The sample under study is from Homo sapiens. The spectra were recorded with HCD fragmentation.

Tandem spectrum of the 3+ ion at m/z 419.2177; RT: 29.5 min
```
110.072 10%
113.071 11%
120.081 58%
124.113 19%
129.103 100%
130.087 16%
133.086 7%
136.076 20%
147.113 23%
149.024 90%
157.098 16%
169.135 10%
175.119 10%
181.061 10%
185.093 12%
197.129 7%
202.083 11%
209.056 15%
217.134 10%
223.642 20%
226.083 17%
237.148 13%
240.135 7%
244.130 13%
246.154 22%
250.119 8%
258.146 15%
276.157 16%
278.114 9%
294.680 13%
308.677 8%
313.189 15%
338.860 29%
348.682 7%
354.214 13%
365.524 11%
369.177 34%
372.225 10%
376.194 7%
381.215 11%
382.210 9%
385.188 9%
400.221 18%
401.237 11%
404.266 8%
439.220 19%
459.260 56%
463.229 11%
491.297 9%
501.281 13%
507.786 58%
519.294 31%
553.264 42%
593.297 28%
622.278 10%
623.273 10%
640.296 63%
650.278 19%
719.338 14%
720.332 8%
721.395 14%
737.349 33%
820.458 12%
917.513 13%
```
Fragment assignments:
* 147.113 = y1 +K
* 276.157 = y2 +E
* 439.220 = y3 +Y
* 553.264 = y4 +N
* 640.296 = y5 +S
* 737.349 = y6 +P
* 369.177 = y6^2
* 519.294 = b5
* 308.677 = b6^2 +P
* 129.103 = y1-H2O
* 130.087 = y1-NH3
* 258.146 = y2-H2O
* 623.273 = y5-NH3
* 719.338 = y6-H2O
* 501.281 = b5-H2O
* 491.297 = a5
* 244.130 = int(GVS)
* 372.225 = int(KGVS)
* 120.081 = Imm-F
* 136.076 = Imm-Y
Possible sequences:
#1 FKGVSPSNYEK: 0.99
Modified residues: none
Formula: C57H86N14O18
Error: +5.4 ppm
Share of listed intensity explained: 43%
Cleavages seen: 6 of 10
Order not fixed by the main ion series: F1-S5